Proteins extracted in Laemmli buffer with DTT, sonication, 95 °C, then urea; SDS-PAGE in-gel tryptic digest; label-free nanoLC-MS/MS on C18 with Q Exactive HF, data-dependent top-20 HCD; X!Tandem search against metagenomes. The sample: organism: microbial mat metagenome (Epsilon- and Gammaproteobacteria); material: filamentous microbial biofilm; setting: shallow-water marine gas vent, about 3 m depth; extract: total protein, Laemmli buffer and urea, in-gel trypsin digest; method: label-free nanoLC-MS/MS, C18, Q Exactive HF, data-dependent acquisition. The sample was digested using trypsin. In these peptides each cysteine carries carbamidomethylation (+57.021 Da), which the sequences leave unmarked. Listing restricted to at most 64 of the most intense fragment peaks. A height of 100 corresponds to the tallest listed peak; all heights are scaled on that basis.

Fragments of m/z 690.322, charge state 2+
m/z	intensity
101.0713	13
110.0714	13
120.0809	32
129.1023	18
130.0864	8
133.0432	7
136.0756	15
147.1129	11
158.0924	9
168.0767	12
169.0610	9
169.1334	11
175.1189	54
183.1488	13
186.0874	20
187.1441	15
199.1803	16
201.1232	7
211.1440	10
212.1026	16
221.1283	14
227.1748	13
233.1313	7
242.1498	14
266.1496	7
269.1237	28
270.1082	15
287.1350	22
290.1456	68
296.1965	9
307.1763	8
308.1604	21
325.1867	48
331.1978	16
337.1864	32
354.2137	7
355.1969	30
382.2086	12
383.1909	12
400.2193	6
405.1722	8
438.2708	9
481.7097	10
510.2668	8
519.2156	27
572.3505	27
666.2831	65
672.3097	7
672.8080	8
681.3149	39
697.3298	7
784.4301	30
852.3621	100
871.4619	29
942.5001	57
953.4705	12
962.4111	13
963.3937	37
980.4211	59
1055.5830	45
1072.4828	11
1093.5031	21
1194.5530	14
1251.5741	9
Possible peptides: {"QGTIQWFNDDR": "confident"}
PTMs: none | Calculated mass: 1378.6266 Da | Intensity explained: 56% | Cleavages seen: 10 of 10
What each peak is: a1 at 101.0713, F immonium at 120.0809, a2 at 158.0924, b2-H2O at 168.0767, b2-NH3 at 169.0610, y1 at 175.1189, b2 at 186.0874, int. IQ at 242.1498, b3-H2O at 269.1237, b3-NH3 at 270.1082, b3 at 287.1350, y2 at 290.1456, b4-H2O at 382.2086, b4-NH3 at 383.1909, b4 at 400.2193, y3 at 405.1722, y7-H2O++ at 481.7097, b5-H2O at 510.2668, y4 at 519.2156, y5 at 666.2831, precursor-H2O++ at 681.3149, b6-NH3 at 697.3298, y6 at 852.3621, y7-H2O at 962.4111, y7-NH3 at 963.3937, y7 at 980.4211, b9-H2O at 1072.4828, y8 at 1093.5031, y9 at 1194.5530, y10 at 1251.5741
Likely interfering peptide: NPIIASPDIGGVAR, 2+, precursor 690.39. Ions: b2 at 212.1026, b3 at 325.1867, b4 at 438.2708, y6 at 572.3505, y8 at 784.4301, y9 at 871.4619, y10 at 942.5001, y11 at 1055.5830